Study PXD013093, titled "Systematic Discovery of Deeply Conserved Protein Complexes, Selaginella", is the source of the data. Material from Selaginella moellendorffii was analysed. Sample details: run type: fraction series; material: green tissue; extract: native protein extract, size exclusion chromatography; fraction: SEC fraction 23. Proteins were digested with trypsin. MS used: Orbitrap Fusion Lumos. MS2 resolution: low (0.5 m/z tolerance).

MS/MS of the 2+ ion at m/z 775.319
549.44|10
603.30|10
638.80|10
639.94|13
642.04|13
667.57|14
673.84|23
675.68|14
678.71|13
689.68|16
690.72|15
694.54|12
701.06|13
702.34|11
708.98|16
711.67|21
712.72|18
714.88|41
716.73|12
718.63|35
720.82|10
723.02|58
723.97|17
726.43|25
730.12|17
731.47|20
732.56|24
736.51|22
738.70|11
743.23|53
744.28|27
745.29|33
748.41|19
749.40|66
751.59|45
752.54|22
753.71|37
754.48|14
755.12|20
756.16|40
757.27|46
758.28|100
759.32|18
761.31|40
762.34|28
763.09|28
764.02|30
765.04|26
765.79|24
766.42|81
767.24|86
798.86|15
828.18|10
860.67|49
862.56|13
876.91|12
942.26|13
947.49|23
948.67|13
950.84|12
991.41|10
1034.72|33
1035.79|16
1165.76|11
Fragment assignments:
603.30 b6
723.02 b15++
766.42 precursor-H2O++
860.67 y9
947.49 y10
948.67 y10 13C
1034.72 y11
1035.79 y11 13C
Rank 1: DSALESSPDSSSHGSS (good)
Chemical formula: C59H92N18O31
Calculated mass: 1548.6176 Da
Explained intensity: 17%
Cleavages seen: 4 of 15
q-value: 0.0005
From protein: Zeta toxin domain-containing protein (SELMODRAFT_104629, D8RXY9)
Species: Selaginella moellendorffii
Order taken from the database: D1-E5, P8-S15